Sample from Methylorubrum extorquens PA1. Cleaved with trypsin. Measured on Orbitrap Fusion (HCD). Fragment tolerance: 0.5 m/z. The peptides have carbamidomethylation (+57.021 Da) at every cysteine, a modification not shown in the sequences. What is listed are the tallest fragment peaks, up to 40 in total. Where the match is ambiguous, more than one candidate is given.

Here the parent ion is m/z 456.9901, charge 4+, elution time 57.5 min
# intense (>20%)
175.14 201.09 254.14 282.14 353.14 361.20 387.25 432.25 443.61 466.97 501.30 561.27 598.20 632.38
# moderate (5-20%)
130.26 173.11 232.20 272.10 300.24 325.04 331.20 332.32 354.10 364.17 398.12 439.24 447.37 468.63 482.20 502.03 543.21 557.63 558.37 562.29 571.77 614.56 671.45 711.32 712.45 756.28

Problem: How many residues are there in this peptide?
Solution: Length: 16 residues.

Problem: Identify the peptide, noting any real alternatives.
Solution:
  SEHLMLLDLGRNDVGR (confidence 0.99)

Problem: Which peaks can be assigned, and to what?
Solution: 443.61 is y8++, 501.30 is y9++, 387.25 is y7++, 175.14 is y1+, 598.20 is b5+, 711.32 is b6+, 232.20 is y2+, 331.20 is y3+, 614.56 is y11++, 543.21 is y5-NH3+, 557.63 is y10++, 439.24 is a4+

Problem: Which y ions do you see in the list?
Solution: y1, y2, y3, y7, y8, y9, y10 and y11.

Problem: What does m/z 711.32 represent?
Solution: It is b6+ at m/z 711.32: the first 6 residues (SEHLML), charge 1+.